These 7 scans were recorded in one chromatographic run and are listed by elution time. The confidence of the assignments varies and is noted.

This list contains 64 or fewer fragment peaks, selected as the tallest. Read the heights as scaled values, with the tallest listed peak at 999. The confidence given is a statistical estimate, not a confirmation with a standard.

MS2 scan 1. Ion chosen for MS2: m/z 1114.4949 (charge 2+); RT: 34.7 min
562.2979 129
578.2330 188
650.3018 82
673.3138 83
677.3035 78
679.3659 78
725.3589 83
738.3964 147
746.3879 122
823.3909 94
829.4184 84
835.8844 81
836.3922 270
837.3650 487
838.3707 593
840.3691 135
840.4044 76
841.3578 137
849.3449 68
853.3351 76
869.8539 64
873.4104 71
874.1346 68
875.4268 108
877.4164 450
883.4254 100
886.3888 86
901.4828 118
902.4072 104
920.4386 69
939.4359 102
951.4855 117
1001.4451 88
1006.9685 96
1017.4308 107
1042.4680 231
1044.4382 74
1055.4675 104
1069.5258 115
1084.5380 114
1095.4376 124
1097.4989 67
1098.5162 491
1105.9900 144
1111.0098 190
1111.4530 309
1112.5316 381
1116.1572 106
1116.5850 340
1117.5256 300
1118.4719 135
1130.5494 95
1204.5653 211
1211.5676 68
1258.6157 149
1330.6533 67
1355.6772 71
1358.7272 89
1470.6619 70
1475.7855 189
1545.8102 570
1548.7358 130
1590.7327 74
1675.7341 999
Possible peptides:
* SGPPYSNGAAN(deam)GVGDSAYGAASTR: more likely than not
* SGPPYSN(deam)GAANGVGDSAYGAASTR: less likely
Positional isomers that this scan does not fully resolve.
Observed mass: 2226.975 Da
Fragment annotation (first sequence):
562.2979 129 y6
578.2330 188 none
650.3018 82 none
673.3138 83 none
677.3035 78 none
679.3659 78 none
725.3589 83 y7
738.3964 147 none
746.3879 122 none
823.3909 94 none
829.4184 84 none
835.8844 81 none
836.3922 270 none
837.3650 487 none
838.3707 593 none
840.3691 135 none
840.4044 76 none
841.3578 137 none
849.3449 68 none
853.3351 76 none
869.8539 64 none
873.4104 71 none
874.1346 68 none
875.4268 108 none
877.4164 450 none
883.4254 100 y9
886.3888 86 none
901.4828 118 none
902.4072 104 b10
920.4386 69 none
939.4359 102 none
951.4855 117 none
1001.4451 88 none
1006.9685 96 none
1017.4308 107 b11
1042.4680 231 y22++
1044.4382 74 none
1055.4675 104 y11
1069.5258 115 none
1084.5380 114 none
1095.4376 124 none
1097.4989 67 none
1098.5162 491 none
1105.9900 144 precursor-NH3++
1111.0098 190 none
1111.4530 309 none
1112.5316 381 none
1116.1572 106 none
1116.5850 340 none
1117.5256 300 none
1118.4719 135 none
1130.5494 95 none
1204.5653 211 none
1211.5676 68 y13
1258.6157 149 none
1330.6533 67 none
1355.6772 71 none
1358.7272 89 none
1470.6619 70 none
1475.7855 189 none
1545.8102 570 none
1548.7358 130 none
1590.7327 74 none
1675.7341 999 none

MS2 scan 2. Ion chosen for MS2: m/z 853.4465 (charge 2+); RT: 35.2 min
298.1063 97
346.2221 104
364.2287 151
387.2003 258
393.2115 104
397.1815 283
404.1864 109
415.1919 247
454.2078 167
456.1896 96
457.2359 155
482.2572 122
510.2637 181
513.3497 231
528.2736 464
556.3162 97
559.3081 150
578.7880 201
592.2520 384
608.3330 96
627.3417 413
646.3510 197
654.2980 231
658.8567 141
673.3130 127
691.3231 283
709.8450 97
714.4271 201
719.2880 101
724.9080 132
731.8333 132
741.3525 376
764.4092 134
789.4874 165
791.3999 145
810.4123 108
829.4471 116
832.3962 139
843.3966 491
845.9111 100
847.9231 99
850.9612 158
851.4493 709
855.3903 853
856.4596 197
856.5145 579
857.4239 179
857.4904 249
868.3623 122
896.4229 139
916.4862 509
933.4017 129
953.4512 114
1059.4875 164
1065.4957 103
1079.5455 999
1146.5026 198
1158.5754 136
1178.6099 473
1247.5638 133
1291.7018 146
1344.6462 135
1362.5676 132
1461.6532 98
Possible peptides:
* SGGGGVLVYSDSNPLKR: highly likely
Share of listed intensity explained: 33%
Backbone bonds with an ion: 7 of 16
Observed mass: 1704.878 Da
Fragment annotation:
298.1063 97 none
346.2221 104 none
364.2287 151 none
387.2003 258 a6
393.2115 104 none
397.1815 283 b6-H2O
404.1864 109 none
415.1919 247 b6
454.2078 167 none
456.1896 96 none
457.2359 155 none
482.2572 122 none
510.2637 181 b7-H2O
513.3497 231 y4
528.2736 464 b7
556.3162 97 none
559.3081 150 none
578.7880 201 none
592.2520 384 none
608.3330 96 none
627.3417 413 b8
646.3510 197 y11++
654.2980 231 none
658.8567 141 none
673.3130 127 none
691.3231 283 none
709.8450 97 none
714.4271 201 y6
719.2880 101 none
724.9080 132 none
731.8333 132 none
741.3525 376 none
764.4092 134 none
789.4874 165 none
791.3999 145 none
810.4123 108 none
829.4471 116 y7
832.3962 139 none
843.3966 491 none
845.9111 100 none
847.9231 99 none
850.9612 158 none
851.4493 709 none
855.3903 853 none
856.4596 197 none
856.5145 579 none
857.4239 179 none
857.4904 249 none
868.3623 122 none
896.4229 139 none
916.4862 509 y8
933.4017 129 none
953.4512 114 none
1059.4875 164 none
1065.4957 103 none
1079.5455 999 y9
1146.5026 198 none
1158.5754 136 none
1178.6099 473 y10
1247.5638 133 none
1291.7018 146 y11
1344.6462 135 none
1362.5676 132 none
1461.6532 98 none

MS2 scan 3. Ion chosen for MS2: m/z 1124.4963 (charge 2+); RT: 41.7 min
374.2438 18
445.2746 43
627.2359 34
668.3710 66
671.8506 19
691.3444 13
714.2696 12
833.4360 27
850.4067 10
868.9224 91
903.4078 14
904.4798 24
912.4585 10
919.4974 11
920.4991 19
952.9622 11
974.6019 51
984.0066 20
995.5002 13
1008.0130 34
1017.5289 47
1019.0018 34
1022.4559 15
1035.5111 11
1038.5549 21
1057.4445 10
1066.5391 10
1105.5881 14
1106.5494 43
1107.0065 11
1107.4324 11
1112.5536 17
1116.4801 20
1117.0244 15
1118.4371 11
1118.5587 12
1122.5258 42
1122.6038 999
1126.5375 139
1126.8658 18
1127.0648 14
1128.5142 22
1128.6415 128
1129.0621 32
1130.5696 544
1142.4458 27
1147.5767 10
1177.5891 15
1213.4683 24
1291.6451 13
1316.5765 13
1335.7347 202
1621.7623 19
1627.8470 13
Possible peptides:
* ENGASN(-nh3)ASDQNAAMADSSVALNK: less likely
* EN(-nh3)GASNASDQNAAMADSSVALNK: less likely
Positional isomers that this scan does not fully resolve.
Observed mass: 2246.978 Da
Fragment annotation (first sequence):
374.2438 18 y3
445.2746 43 y4
627.2359 34 b7
668.3710 66 none
671.8506 19 none
691.3444 13 none
714.2696 12 b8
833.4360 27 y8
850.4067 10 none
868.9224 91 none
903.4078 14 none
904.4798 24 y9
912.4585 10 none
919.4974 11 none
920.4991 19 none
952.9622 11 none
974.6019 51 none
984.0066 20 none
995.5002 13 none
1008.0130 34 none
1017.5289 47 none
1019.0018 34 none
1022.4559 15 none
1035.5111 11 y10
1038.5549 21 none
1057.4445 10 none
1066.5391 10 none
1105.5881 14 none
1106.5494 43 y11
1107.0065 11 none
1107.4324 11 none
1112.5536 17 none
1116.4801 20 none
1117.0244 15 none
1118.4371 11 none
1118.5587 12 none
1122.5258 42 none
1122.6038 999 none
1126.5375 139 none
1126.8658 18 none
1127.0648 14 none
1128.5142 22 none
1128.6415 128 none
1129.0621 32 none
1130.5696 544 none
1142.4458 27 b12
1147.5767 10 none
1177.5891 15 y12
1213.4683 24 b13
1291.6451 13 y13
1316.5765 13 none
1335.7347 202 none
1621.7623 19 y16
1627.8470 13 none

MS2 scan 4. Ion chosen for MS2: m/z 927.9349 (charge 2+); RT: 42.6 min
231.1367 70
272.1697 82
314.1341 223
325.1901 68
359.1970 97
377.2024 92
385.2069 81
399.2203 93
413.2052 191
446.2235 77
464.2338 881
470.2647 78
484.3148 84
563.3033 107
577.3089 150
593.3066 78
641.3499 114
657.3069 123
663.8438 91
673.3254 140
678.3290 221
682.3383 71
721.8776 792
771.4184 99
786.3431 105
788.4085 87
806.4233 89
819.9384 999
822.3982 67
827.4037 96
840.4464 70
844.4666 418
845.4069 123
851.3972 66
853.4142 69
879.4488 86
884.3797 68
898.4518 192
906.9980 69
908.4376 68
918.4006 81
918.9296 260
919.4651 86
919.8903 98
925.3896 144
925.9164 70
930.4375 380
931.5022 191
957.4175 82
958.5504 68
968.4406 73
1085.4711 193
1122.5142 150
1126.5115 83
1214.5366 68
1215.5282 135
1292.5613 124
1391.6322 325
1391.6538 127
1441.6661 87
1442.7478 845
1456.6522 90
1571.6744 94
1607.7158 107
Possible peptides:
* LGIDLEEGAC(triox)KDVSETK: highly likely
Share of listed intensity explained: 33%
Backbone bonds with an ion: 12 of 16
Observed mass: 1853.855 Da
Fragment annotation:
231.1367 70 y2-NH3
272.1697 82 none
314.1341 223 none
325.1901 68 none
359.1970 97 y3-H2O
377.2024 92 y3
385.2069 81 none
399.2203 93 b4
413.2052 191 none
446.2235 77 y4-H2O
464.2338 881 y4
470.2647 78 none
484.3148 84 none
563.3033 107 y5
577.3089 150 none
593.3066 78 none
641.3499 114 b6
657.3069 123 none
663.8438 91 none
673.3254 140 none
678.3290 221 y6
682.3383 71 none
721.8776 792 none
771.4184 99 none
786.3431 105 y14++
788.4085 87 y7-H2O
806.4233 89 y7
819.9384 999 none
822.3982 67 none
827.4037 96 b8
840.4464 70 none
844.4666 418 none
845.4069 123 none
851.3972 66 none
853.4142 69 none
879.4488 86 none
884.3797 68 none
898.4518 192 b9
906.9980 69 none
908.4376 68 none
918.4006 81 none
918.9296 260 precursor-H2O++
919.4651 86 none
919.8903 98 none
925.3896 144 none
925.9164 70 none
930.4375 380 none
931.5022 191 none
957.4175 82 y8
958.5504 68 none
968.4406 73 none
1085.4711 193 y10
1122.5142 150 none
1126.5115 83 none
1214.5366 68 none
1215.5282 135 none
1292.5613 124 b12
1391.6322 325 b13
1391.6538 127 none
1441.6661 87 none
1442.7478 845 none
1456.6522 90 y13
1571.6744 94 y14
1607.7158 107 b15

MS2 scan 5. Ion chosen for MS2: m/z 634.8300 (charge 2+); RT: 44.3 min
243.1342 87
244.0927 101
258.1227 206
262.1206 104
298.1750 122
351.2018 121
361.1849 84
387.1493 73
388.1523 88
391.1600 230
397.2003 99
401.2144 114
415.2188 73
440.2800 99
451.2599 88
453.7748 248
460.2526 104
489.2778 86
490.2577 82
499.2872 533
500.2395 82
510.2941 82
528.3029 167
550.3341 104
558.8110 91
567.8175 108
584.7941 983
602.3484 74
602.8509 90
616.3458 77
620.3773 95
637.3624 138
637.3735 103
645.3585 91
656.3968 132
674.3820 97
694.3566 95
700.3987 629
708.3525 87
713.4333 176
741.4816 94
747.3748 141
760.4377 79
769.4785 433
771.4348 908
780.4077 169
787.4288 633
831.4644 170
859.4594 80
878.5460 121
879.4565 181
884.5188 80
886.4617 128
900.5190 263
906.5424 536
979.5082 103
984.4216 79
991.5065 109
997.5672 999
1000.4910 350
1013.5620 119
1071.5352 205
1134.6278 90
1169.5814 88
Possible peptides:
* VPAGYC(cam)GVLGFK picked at isotope +1: almost certain
Share of listed intensity explained: 16%
Backbone bonds with an ion: 6 of 11
Observed mass: 1267.645 Da (M+1 peak)
Fragment annotation:
243.1342 87 none
244.0927 101 none
258.1227 206 none
262.1206 104 none
298.1750 122 none
351.2018 121 y3
361.1849 84 none
387.1493 73 none
388.1523 88 none
391.1600 230 none
397.2003 99 none
401.2144 114 none
415.2188 73 none
440.2800 99 none
451.2599 88 none
453.7748 248 none
460.2526 104 none
489.2778 86 none
490.2577 82 none
499.2872 533 none
500.2395 82 none
510.2941 82 none
528.3029 167 none
550.3341 104 none
558.8110 91 none
567.8175 108 none
584.7941 983 y11++
602.3484 74 none
602.8509 90 none
616.3458 77 none
620.3773 95 y6
637.3624 138 none
637.3735 103 none
645.3585 91 none
656.3968 132 none
674.3820 97 none
694.3566 95 none
700.3987 629 none
708.3525 87 none
713.4333 176 none
741.4816 94 none
747.3748 141 none
760.4377 79 none
769.4785 433 none
771.4348 908 none
780.4077 169 y7
787.4288 633 none
831.4644 170 none
859.4594 80 none
878.5460 121 none
879.4565 181 none
884.5188 80 none
886.4617 128 none
900.5190 263 none
906.5424 536 none
979.5082 103 none
984.4216 79 none
991.5065 109 none
997.5672 999 none
1000.4910 350 y9
1013.5620 119 none
1071.5352 205 y10
1134.6278 90 none
1169.5814 88 none

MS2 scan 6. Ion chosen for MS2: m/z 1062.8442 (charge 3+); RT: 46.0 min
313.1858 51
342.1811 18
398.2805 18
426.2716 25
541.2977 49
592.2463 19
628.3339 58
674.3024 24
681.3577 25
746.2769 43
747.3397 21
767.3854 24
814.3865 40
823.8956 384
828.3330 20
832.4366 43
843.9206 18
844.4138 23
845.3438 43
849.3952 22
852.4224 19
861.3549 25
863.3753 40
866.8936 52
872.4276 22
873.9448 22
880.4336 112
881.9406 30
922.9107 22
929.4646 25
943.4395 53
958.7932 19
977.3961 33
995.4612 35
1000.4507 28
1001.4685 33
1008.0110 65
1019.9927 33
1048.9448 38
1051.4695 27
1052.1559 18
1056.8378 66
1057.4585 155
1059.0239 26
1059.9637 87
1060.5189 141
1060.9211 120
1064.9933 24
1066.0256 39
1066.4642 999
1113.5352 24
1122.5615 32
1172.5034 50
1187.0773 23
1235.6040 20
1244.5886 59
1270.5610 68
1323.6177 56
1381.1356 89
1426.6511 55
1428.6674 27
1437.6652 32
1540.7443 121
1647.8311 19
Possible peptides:
* ALQLDSADENN(deam)GVVIPEVHNSHEVENLDK: highly likely
Share of listed intensity explained: 41%
Backbone bonds with an ion: 13 of 28
Observed mass: 3185.511 Da
Fragment annotation:
313.1858 51 b3
342.1811 18 none
398.2805 18 none
426.2716 25 b4
541.2977 49 b5
592.2463 19 none
628.3339 58 b6
674.3024 24 none
681.3577 25 b7-H2O
746.2769 43 none
747.3397 21 none
767.3854 24 none
814.3865 40 b8
823.8956 384 y14++
828.3330 20 none
832.4366 43 none
843.9206 18 none
844.4138 23 none
845.3438 43 none
849.3952 22 none
852.4224 19 none
861.3549 25 none
863.3753 40 none
866.8936 52 none
872.4276 22 none
873.9448 22 none
880.4336 112 y15++
881.9406 30 none
922.9107 22 none
929.4646 25 none
943.4395 53 b9
958.7932 19 none
977.3961 33 none
995.4612 35 none
1000.4507 28 none
1001.4685 33 y27+++
1008.0110 65 y18++
1019.9927 33 none
1048.9448 38 none
1051.4695 27 none
1052.1559 18 none
1056.8378 66 precursor-H2O+++
1057.4585 155 b10
1059.0239 26 b20++
1059.9637 87 none
1060.5189 141 none
1060.9211 120 none
1064.9933 24 none
1066.0256 39 none
1066.4642 999 none
1113.5352 24 y20-H2O++
1122.5615 32 y20++
1172.5034 50 b11
1187.0773 23 y21++
1235.6040 20 none
1244.5886 59 y22++
1270.5610 68 none
1323.6177 56 y24++
1381.1356 89 y25++
1426.6511 55 none
1428.6674 27 y26-H2O++
1437.6652 32 y26++
1540.7443 121 b15
1647.8311 19 none

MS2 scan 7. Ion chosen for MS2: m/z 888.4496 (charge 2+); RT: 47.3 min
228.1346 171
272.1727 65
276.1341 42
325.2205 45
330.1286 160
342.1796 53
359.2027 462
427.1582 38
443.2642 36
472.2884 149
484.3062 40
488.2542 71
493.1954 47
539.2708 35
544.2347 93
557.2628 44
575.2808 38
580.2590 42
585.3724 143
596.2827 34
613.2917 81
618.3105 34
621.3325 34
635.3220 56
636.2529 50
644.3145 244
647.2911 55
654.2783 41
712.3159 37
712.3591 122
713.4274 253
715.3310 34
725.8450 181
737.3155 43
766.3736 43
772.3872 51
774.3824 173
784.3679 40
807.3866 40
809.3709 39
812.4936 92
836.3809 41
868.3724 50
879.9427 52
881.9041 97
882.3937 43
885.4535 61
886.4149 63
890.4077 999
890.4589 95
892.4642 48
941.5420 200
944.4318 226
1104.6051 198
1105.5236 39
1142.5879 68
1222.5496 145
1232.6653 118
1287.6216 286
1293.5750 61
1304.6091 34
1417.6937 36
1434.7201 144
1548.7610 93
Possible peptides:
* NLNN(deam)SQYEVQIISPR: almost certain
Share of listed intensity explained: 36%
Backbone bonds with an ion: 11 of 14
Observed mass: 1774.885 Da
Fragment annotation:
228.1346 171 b2
272.1727 65 y2
276.1341 42 none
325.2205 45 none
330.1286 160 none
342.1796 53 b3
359.2027 462 y3
427.1582 38 none
443.2642 36 none
472.2884 149 y4
484.3062 40 none
488.2542 71 none
493.1954 47 none
539.2708 35 none
544.2347 93 b5
557.2628 44 none
575.2808 38 none
580.2590 42 none
585.3724 143 y5
596.2827 34 none
613.2917 81 none
618.3105 34 none
621.3325 34 none
635.3220 56 none
636.2529 50 none
644.3145 244 none
647.2911 55 none
654.2783 41 b6-H2O
712.3159 37 none
712.3591 122 none
713.4274 253 y6
715.3310 34 none
725.8450 181 none
737.3155 43 none
766.3736 43 y13-NH3++
772.3872 51 none
774.3824 173 none
784.3679 40 none
807.3866 40 none
809.3709 39 none
812.4936 92 y7
836.3809 41 none
868.3724 50 none
879.9427 52 precursor-NH3++
881.9041 97 none
882.3937 43 none
885.4535 61 none
886.4149 63 none
890.4077 999 none
890.4589 95 none
892.4642 48 none
941.5420 200 y8
944.4318 226 none
1104.6051 198 y9
1105.5236 39 none
1142.5879 68 none
1222.5496 145 none
1232.6653 118 y10
1287.6216 286 none
1293.5750 61 none
1304.6091 34 b11
1417.6937 36 b12
1434.7201 144 y12
1548.7610 93 y13

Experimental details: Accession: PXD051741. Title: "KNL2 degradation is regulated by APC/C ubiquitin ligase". The sample was prepared from Arabidopsis thaliana. The sample: extract: IgG bead affinity purification, in-gel tryptic digest. Digested with trypsin. Acquisition instrument: maXis.